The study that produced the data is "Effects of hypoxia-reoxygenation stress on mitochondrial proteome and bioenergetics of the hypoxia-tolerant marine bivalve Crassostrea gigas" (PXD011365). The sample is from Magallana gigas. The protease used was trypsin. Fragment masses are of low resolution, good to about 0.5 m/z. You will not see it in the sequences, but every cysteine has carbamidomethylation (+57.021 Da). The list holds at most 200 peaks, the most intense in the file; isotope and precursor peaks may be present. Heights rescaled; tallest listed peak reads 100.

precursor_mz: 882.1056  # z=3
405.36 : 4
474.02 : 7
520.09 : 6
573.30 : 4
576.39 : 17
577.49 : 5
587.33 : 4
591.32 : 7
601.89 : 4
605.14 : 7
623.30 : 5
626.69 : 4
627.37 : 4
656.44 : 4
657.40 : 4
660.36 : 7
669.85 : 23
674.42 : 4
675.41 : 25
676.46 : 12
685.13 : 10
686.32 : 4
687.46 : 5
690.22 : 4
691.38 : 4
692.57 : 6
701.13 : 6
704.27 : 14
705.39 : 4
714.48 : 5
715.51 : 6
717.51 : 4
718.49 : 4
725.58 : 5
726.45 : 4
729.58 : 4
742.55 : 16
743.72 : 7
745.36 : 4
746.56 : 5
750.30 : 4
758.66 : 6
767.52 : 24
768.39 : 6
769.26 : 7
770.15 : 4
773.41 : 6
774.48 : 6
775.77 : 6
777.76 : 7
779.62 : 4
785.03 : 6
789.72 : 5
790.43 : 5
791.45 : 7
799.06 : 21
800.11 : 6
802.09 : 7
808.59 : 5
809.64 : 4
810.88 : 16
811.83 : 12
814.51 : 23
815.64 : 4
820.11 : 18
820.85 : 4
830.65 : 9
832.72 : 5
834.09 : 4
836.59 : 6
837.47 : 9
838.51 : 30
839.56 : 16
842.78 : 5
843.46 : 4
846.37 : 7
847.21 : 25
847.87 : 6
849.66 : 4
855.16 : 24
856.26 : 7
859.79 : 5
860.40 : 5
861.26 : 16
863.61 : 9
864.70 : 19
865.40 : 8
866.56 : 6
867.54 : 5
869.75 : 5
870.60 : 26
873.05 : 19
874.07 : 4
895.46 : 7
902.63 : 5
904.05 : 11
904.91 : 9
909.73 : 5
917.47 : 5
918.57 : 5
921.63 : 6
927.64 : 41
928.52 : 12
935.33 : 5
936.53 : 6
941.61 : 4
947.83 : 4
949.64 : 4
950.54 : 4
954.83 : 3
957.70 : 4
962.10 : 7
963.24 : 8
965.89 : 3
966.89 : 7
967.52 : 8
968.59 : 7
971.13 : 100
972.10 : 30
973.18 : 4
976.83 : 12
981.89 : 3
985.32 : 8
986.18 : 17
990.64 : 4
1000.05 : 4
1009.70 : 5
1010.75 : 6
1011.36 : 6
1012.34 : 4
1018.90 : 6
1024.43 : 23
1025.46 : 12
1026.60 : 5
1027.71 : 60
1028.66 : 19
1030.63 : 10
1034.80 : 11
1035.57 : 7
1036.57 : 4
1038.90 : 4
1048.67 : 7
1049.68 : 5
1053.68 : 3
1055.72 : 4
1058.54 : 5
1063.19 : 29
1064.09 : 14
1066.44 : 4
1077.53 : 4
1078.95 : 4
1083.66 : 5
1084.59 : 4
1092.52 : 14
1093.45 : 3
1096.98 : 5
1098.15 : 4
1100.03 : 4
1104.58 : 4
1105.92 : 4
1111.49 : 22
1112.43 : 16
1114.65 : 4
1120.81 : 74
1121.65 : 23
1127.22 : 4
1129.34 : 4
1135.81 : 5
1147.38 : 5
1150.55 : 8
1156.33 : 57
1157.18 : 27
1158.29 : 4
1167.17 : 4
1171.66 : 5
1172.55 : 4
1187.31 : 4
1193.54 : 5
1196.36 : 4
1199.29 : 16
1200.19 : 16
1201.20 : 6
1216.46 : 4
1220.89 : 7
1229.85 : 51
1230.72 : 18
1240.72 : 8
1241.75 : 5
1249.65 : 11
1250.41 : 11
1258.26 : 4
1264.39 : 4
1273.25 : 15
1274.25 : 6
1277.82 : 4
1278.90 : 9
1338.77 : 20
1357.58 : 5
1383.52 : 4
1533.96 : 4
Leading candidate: VSFADALSSGILDKESGEYVDNVTK
Certainty: 0.99
Mods: none | Elemental formula: C115H182N28O43 | Theoretical neutral mass: 2643.2916 Da | Bonds covered: 20 of 24 | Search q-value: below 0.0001 | Observed mass: 2643.295 Da | Residues whose order the peaks leave open: S9-I11, K14-E15, N22-V23
Marked peaks: y5 = 576.39, y5 isotope = 577.49, b6 = 591.32, y6 = 675.41, y6 isotope = 676.46, y12++ = 685.13, b7 = 704.27, b7 isotope = 705.39, y13++ = 742.55, b15++ = 767.52, b8 = 791.45, y14++ = 799.06, b16++ = 810.88, b17-H2O++ = 830.65, y7 = 838.51, b18++ = 904.05, y17++ = 927.64, y8 = 967.52, y18++ = 971.13, y9 = 1024.43, y9 isotope = 1025.46, y19++ = 1027.71, y20++ = 1063.19, b21++ = 1092.52, y10 = 1111.49, y10 isotope = 1112.43, y21++ = 1120.81, y22++ = 1156.33, b23++ = 1199.29, y23++ = 1229.85, y11 or b24-H2O++ = 1240.72, b24++ = 1249.65, y24++ = 1273.25